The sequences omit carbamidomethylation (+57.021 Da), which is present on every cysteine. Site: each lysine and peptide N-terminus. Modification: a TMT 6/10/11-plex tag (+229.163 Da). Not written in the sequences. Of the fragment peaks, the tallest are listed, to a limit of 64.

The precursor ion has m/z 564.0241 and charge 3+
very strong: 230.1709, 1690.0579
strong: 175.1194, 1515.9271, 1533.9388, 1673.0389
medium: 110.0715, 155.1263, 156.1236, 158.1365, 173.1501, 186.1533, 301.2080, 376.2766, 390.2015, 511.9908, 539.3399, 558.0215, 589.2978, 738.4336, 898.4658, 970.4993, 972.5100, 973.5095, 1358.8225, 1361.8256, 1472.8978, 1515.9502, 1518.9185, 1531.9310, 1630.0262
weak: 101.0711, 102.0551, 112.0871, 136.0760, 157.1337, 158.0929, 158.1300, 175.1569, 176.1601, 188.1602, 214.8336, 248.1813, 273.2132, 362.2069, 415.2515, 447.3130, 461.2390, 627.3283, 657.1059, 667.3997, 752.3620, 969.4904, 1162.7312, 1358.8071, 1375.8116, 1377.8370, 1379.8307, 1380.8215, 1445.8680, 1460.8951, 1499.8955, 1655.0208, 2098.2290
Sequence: ANLASKKDR [0.90]
Calculated mass: 1689.0506 Da; Explained intensity: 38%; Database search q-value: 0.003; Protein match: Cell division cycle 5-like protein (CDC5L, Q99459); Position in protein: 680-688; Order not shown by the fragments: A4-D8
Peak assignments: {"prec": 1690.0579, "cleaved tag": 230.1709, "y(1)": 175.1194, "b(8)": 1515.9502, "prec-H2O(3+)": 558.0215, "b(1)": 301.2080, "a(1)": 273.2132, "imm(R-NH3)": 112.0871, "b(2)": 415.2515, "y(1)-NH3": 158.0929, "y(6)": 1162.7312}

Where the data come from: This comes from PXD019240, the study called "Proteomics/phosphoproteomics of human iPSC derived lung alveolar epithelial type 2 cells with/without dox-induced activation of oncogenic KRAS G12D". Material from Homo sapiens was analysed. Digestion: trypsin. The spectra were recorded on Q Exactive HF-X. Fragment m/z values are singly charged equivalents where a charge could be assigned, and as recorded otherwise.